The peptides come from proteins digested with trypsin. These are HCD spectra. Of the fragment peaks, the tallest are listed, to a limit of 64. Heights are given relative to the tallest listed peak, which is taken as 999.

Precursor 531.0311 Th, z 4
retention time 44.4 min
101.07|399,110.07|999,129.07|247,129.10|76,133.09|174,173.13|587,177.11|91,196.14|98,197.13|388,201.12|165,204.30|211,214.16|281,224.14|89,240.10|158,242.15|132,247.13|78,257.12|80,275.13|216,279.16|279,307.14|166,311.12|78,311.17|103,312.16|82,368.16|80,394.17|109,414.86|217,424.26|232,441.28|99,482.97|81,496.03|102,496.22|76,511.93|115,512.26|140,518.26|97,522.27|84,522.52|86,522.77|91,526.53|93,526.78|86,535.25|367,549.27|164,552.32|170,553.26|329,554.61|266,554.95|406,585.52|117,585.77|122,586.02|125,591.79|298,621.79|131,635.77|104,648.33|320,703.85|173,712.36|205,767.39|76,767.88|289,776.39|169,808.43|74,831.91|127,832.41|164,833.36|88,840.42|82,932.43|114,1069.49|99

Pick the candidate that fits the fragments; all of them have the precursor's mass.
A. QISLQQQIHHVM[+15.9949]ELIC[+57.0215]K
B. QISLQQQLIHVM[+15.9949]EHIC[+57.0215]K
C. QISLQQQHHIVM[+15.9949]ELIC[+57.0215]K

Option: B; peptide: QISLQQQLIHVM[+15.9949]EHIC[+57.0215]K. Series b and y, matched ions: 7 for A, 11 for B and 6 for C.

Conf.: 99%
Ions assigned:
m/z 101.07: a1
m/z 110.07: immonium H
m/z 129.10: y1-H2O
m/z 173.13: int IS-CO
m/z 201.12: int IS
m/z 214.16: a2
m/z 224.14: b2-H2O
m/z 242.15: b2
m/z 257.12: int QQ
m/z 307.14: y2
m/z 311.17: b3-H2O
m/z 312.16: b3-NH3
m/z 424.26: b4-H2O
m/z 526.53: parent-H2O++++
m/z 526.78: parent-NH3++++
m/z 535.25: y8++
m/z 552.32: b5-H2O
m/z 591.79: y9++
m/z 648.33: y10++
m/z 703.85: y11-NH3++
m/z 712.36: y11++
m/z 767.39: y12-H2O++
m/z 767.88: y12-NH3++
m/z 776.39: y12++
m/z 808.43: b7-H2O
m/z 831.91: y13-NH3++
m/z 832.41: y13-NH3++ isotope
m/z 833.36: y6
m/z 840.42: y13++
m/z 932.43: y7
m/z 1069.49: y8